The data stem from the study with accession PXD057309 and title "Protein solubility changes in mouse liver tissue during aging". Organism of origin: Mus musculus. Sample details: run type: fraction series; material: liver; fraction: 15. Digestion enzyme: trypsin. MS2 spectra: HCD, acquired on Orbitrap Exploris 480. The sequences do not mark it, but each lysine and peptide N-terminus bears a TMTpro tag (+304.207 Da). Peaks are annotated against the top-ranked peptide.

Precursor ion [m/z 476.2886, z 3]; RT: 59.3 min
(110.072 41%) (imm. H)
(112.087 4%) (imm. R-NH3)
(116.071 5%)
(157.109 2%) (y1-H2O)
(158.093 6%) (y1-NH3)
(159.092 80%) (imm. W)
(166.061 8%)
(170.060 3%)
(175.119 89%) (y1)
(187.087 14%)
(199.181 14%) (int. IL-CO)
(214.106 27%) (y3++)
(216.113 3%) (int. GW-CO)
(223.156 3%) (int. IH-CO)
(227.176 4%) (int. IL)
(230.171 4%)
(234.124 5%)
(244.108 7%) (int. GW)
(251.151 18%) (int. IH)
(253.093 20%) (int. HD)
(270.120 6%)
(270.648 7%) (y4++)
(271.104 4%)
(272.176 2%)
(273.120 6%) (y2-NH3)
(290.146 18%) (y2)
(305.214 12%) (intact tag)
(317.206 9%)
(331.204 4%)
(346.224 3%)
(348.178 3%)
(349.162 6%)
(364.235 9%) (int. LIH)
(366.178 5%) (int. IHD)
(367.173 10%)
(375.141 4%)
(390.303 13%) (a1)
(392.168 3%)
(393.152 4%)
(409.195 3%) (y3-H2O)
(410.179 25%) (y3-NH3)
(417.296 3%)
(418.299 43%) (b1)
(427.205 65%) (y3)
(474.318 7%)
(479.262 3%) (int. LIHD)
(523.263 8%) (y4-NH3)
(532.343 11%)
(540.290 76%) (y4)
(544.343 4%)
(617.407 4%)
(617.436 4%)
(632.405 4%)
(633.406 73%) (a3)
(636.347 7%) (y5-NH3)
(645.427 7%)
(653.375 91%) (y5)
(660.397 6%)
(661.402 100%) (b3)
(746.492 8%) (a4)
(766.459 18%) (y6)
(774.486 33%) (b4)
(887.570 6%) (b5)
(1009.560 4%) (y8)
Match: LGWILIHDR
How sure: secure, 99%
Modifications: only the fixed ones | Formula: C61[13C]7H108N16[15N]2O15 | Theoretical neutral mass: 1425.8417 Da | Precursor error: +1.6 ppm | Explained intensity: 87% | Source protein: Tyrosine aminotransferase (Tat, Q8QZR1)